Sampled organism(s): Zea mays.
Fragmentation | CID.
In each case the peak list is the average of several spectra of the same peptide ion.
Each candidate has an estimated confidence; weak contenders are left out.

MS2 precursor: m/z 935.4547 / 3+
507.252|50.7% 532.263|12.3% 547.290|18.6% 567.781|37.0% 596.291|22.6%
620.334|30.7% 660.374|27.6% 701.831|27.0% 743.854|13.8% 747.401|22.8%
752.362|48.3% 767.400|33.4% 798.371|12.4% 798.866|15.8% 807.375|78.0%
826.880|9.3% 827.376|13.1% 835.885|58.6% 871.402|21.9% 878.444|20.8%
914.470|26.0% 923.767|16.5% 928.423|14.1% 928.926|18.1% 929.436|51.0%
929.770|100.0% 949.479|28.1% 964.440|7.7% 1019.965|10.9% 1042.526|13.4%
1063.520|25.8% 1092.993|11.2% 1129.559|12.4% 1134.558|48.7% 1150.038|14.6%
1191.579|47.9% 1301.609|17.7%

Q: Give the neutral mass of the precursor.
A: 2803.342 Da, obtained as 3 × (m/z − 1.00728).

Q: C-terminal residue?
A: K, lysine.

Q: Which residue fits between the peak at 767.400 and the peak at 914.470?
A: Observed 147.070, residue mass 147.068, matched to phenylalanine (F).

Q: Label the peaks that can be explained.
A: y4+ at 507.25; y5+ at 620.33; y6+ at 767.40; y7+ at 914.47; y8+ at 1042.53; y9+ at 1129.56; y11+ at 1301.61; y14++ at 807.38; y15++ at 835.89; y16++ at 871.40; y17++ at 928.42; b6+ at 547.29; b7+ at 660.37; b8+ at 747.40; b9+ at 878.44; b10+ at 949.48; b11+ at 1063.52; b11++ at 532.26; b12+ at 1134.56; b12++ at 567.78; b13+ at 1191.58; b13++ at 596.29; b15++ at 701.83; b16++ at 752.36; b22++ at 1092.99; y14-H2O++ at 798.37; y14-NH3++ at 798.87; y15-H2O++ at 826.88; y15-NH3++ at 827.38; b16-NH3++ at 743.85; prec-H2O+++ at 929.44; prec-NH3+++ at 929.77; y17++ isotope at 928.93

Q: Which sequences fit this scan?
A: HVGPGVLSMANAGPNTN[Deamidated]GSQFFIC[Carbamidomethyl]TVK
Confidence in the match: 98%

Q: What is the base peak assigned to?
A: The peak at m/z 929.770 is assigned to prec-NH3+++, which represents the whole peptide after loss of ammonia.

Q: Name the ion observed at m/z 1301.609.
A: The ion observed at m/z 1301.609 is y11+. It represents the last 11 residues (NGSQFFICTVK), charge 1+.

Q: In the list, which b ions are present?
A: b6, b7, b8, b9, b10, b11, b12, b13, b15, b16 and b22.

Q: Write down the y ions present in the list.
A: y4, y5, y6, y7, y8, y9, y11, y14, y15, y16 and y17.